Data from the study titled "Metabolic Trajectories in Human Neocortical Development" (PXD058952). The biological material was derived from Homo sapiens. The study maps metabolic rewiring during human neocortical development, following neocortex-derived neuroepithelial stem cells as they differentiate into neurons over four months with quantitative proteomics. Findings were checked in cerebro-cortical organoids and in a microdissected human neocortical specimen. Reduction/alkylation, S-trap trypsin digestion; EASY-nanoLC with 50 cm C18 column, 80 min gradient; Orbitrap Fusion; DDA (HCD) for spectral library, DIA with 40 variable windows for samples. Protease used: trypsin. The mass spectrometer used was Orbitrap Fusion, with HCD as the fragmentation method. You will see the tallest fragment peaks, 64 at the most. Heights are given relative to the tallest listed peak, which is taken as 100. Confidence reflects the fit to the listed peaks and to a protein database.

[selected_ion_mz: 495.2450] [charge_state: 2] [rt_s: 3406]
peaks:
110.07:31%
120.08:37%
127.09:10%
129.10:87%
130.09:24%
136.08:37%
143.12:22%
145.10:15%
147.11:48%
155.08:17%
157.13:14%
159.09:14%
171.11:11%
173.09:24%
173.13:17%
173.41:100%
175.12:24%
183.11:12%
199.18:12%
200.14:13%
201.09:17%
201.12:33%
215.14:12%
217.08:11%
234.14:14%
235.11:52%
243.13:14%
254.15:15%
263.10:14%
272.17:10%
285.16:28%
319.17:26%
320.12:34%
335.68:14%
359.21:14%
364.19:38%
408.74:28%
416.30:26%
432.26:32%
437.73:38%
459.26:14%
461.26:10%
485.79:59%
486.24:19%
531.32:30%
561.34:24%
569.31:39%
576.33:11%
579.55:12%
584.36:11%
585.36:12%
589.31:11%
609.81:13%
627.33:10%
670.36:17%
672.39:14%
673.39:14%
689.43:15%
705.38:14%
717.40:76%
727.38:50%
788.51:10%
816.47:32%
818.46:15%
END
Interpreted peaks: immonium H 110.07 | immonium F 120.08 | y1 175.12 | a2 235.11 | b2 263.10 | y5 2+ 285.16 | y3 319.17 | b3 320.12 | y6 2+ 335.68 | y7 2+ 364.19 | y4 432.26 | y8 2+ 437.73 | parent-H2O 2+ 486.24 | y5 569.31 | y6 670.36 | y7 727.38
Leading candidate: DFGTHISGR
Chance of being right: 99%
Mods: none | Monoisotopic mass: 988.4726 Da | Cleavages seen: 7 of 8 | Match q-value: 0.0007 | Protein match: Methionine aminopeptidase 2 (METAP2, P50579) | Residues: 251-259 | Protein's organism: Homo sapiens | Precursor neutral mass: 988.475 Da | Specificity: one end was not made by the enzyme